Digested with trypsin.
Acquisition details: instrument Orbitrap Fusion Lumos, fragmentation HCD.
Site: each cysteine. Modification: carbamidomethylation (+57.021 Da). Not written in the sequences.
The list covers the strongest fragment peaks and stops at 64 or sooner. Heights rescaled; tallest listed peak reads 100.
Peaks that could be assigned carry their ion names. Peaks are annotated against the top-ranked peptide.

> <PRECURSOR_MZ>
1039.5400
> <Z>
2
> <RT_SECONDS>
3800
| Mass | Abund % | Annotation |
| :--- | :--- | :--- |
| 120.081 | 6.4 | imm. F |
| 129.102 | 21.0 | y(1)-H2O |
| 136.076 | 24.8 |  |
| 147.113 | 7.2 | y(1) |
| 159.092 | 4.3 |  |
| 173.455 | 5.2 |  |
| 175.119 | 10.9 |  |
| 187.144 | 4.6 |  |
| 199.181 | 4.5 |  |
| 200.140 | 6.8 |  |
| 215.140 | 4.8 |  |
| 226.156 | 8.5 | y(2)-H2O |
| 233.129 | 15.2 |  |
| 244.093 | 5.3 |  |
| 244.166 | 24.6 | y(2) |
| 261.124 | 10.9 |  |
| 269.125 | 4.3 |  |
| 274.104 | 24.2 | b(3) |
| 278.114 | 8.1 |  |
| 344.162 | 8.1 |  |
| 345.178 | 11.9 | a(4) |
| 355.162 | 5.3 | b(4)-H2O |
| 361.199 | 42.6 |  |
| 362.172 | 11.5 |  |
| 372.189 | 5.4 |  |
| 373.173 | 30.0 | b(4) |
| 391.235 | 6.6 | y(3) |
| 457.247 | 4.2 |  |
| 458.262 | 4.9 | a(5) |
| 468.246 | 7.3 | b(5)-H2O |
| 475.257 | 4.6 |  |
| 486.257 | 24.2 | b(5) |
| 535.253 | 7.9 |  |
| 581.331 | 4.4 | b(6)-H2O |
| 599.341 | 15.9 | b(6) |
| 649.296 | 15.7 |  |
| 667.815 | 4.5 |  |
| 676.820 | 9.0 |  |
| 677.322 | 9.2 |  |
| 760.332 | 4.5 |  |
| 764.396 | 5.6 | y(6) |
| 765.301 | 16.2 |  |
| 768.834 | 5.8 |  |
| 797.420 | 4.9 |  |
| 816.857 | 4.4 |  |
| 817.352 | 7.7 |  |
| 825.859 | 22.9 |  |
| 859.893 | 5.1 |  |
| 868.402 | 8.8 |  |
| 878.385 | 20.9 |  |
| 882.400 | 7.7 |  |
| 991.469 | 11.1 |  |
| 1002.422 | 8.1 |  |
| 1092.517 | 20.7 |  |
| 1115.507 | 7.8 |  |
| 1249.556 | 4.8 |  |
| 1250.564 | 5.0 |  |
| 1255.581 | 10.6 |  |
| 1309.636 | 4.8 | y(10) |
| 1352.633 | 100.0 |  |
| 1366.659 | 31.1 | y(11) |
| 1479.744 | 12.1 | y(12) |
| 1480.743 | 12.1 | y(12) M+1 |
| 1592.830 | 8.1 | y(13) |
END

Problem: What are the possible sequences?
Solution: SADVILIGQCTRPFEFPK - 99%

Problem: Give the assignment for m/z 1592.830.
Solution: m/z 1592.830 represents y(13), namely the last 13 residues (LIGQCTRPFEFPK), charge 1+.